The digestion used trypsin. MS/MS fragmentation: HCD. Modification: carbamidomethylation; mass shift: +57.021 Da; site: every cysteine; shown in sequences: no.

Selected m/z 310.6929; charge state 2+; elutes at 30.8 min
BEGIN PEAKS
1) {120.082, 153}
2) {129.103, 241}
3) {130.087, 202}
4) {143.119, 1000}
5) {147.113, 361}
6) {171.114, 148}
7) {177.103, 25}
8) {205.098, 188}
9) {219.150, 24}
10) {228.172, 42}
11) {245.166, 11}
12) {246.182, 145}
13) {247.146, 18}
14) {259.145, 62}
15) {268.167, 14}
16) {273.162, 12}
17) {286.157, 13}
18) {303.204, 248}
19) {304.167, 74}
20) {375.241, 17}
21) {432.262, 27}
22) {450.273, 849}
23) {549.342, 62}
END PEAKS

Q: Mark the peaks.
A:
y1+ +K	147.113
y2+ +V	246.182
y3+ +G	303.204
y4+ +F	450.273
y5+ +V	549.342
b2+ +AV	171.114
y1-H2O+	129.103
y1-NH3+	130.087
y2-H2O+	228.172
y4-H2O+	432.262
a2+	143.119
int FG-CO	177.103
int FG	205.098
int VF-CO	219.150
int VF	247.146
int VFG	304.167
immonium F	120.082

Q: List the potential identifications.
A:
#1 AVFGVK [99%]